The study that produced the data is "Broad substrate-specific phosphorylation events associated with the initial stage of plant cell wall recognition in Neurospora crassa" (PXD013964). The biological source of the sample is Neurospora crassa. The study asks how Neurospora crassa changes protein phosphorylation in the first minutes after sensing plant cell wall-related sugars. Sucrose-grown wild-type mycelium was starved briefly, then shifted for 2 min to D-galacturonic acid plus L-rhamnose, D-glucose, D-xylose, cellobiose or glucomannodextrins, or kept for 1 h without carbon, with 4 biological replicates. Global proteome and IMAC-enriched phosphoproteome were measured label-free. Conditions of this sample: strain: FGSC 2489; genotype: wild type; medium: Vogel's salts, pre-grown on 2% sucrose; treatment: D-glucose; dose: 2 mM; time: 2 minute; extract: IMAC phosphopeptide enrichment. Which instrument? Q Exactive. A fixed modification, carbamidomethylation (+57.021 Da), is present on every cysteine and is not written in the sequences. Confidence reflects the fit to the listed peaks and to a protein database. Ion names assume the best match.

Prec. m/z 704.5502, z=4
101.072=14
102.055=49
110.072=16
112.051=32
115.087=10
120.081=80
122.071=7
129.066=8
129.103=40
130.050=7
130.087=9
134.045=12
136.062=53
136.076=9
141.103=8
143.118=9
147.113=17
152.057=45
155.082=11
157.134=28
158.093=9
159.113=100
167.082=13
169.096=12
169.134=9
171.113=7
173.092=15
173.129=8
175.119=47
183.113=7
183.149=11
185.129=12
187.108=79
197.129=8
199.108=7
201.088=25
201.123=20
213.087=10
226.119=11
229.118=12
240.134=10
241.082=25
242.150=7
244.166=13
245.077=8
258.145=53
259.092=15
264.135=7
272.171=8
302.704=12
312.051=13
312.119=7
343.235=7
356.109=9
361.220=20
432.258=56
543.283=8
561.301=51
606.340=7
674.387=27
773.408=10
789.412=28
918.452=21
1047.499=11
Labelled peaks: none
Top hit: no peptide assigned
Precursor neutral mass: 2814.172 Da